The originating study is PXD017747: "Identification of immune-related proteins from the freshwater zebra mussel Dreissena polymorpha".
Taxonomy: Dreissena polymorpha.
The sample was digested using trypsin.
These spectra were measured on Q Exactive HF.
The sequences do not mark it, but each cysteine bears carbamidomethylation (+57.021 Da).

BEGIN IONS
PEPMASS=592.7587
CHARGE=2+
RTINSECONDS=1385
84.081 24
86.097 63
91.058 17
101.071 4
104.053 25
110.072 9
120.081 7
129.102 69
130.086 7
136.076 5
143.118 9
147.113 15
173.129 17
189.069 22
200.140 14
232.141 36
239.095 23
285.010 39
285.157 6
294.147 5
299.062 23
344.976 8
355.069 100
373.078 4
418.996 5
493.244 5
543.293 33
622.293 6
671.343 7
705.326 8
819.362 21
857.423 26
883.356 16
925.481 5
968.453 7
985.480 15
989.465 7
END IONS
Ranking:
* MGINM[+15.9949]EQAM[+15.9949]K (confident)
Molecular formula: C46H81N13O17S3
Error: -0.6 ppm
Matched intensity: 43%
Backbone bonds with an ion: 6 of 9
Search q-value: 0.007
Protein's organism: Dreissena polymorpha
Measured neutral mass: 1183.503 Da
Labelled peaks:
- 147.113: y1
- 294.147: y2
- 493.244: y4
- 622.293: y5
- 883.356: y7
- 189.069: b2
- 129.102: y1-18
- 130.086: y1-17
- 705.326: y6-64
- 819.362: y7-64
- 989.465: y9-64
- 285.157: int(GIN)
- 84.081: Imm-K-17
- 86.097: Imm-L/I
- 101.071: Imm-Q
- 104.053: Imm-M